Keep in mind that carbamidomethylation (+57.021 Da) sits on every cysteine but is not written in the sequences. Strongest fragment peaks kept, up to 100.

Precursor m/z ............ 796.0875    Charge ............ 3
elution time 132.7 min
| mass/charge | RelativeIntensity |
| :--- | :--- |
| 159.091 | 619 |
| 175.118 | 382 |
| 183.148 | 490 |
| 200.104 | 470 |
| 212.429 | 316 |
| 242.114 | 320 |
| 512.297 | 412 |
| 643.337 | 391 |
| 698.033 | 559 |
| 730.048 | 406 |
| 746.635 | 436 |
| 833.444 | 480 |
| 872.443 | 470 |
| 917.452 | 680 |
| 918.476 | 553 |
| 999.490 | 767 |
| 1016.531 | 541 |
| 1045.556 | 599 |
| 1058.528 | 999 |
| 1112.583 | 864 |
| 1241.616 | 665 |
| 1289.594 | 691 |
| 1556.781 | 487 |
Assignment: AQPPPISLNNLELQDLMHISR (confidence 90%)
Elemental formula: C104H172N30O32S
Protein match: 85/88 kDa calcium-independent phospholipase A2 (PLA2G6, O60733)
Protein's organism: Homo sapiens
Order taken from the database: A1-Q2, P4-L11, Q14-L16, H18-S20
Interpreted peaks: y1 (175.118), b2 (200.104), y4 (512.297), y5 (643.337), y8 (999.490), y18++ (1045.556), y9 (1112.583), y10 (1241.616)

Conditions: The material is from Homo sapiens. Sample conditions: material: retinal pigment epithelium, organelle-enriched fraction; clinical group: early AMD (Minnesota Grading System stage 2). The proteins underwent trypsin digestion. The instrument used was Orbitrap Fusion Lumos.